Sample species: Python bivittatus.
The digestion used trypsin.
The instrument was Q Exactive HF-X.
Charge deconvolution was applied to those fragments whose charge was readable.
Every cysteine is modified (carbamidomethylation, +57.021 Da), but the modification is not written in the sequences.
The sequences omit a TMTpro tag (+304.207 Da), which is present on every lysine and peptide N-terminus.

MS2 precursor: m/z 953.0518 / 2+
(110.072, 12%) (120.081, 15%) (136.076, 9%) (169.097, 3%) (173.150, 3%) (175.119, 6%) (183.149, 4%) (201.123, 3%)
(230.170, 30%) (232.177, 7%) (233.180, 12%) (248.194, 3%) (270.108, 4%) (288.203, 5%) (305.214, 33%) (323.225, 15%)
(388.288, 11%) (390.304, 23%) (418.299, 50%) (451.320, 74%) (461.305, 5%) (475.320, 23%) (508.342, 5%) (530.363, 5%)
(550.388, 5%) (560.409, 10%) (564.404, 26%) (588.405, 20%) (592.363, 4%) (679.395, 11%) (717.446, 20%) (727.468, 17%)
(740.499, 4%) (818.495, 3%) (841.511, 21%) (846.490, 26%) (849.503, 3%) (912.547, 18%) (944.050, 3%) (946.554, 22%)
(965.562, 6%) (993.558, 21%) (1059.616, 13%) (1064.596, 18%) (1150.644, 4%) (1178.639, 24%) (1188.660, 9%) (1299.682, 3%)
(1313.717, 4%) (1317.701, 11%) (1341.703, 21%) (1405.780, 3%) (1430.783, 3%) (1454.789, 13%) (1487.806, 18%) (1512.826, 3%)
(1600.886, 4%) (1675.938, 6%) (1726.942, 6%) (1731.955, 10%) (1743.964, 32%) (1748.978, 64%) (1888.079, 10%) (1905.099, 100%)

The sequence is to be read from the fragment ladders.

The 2+ precursor at m/z 953.0518 corresponds to a neutral mass of 1904.089 Da.

y series, reading in from the C-terminus, initial value water plus a proton (19.018):
y1 451.320: +432.302 = K(+304.21)
y2 564.404: +113.084 = L/I
y3 727.468: +163.064 = Y
y4 841.511: +114.043 = N
y5 912.547: +71.036 = A
y6 1059.616: +147.069 = F
y7 1188.660: +129.044 = E
y8 1317.701: +129.041 = E
y9 1430.783: +113.082 = L/I
y10 1487.806: +57.023 = G
Last y ion to MH+: 417.29 = L/I with the terminal +304.21

For the b series, read from the N-terminus and start from a proton (1.007):
b1 418.299: +417.292 = L/I with the terminal +304.21
b2 475.320: +57.021 = G
b3 588.405: +113.085 = L/I
b4 717.446: +129.041 = E
b5 846.490: +129.044 = E
b6 993.558: +147.068 = F
b7 1064.596: +71.038 = A
b8 1178.639: +114.043 = N
b9 1341.703: +163.064 = Y
b10 1454.789: +113.086 = L/I
Remainder from the last b ion to MH+ minus water: 432.30 = K(+304.21)

Spectrum assigned to IGIEEFANYLK (calc. 1904.090 Da). Caveat: nothing in these steps tells L from I.

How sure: very strong, 99%
Matched peaks: y1 (451.32); y2 (564.40); y3 (727.47); y4 (841.51); y5 (912.55); y6 (1059.62); y7 (1188.66); y8 (1317.70); y9 (1430.78); y10 (1487.81); b1 (418.30); b2 (475.32); b3 (588.41); b4 (717.45); b5 (846.49); b6 (993.56); b7 (1064.60); b8 (1178.64); b9 (1341.70); b10 (1454.79); y8-H2O (1299.68); a1 (390.30); a3 (560.41); a5 (818.50); a6 (965.56); a8 (1150.64); precursor-H2O^2 (944.05); precursor (1905.10); imm. F (120.08); imm. Y (136.08); cleaved tag (305.21)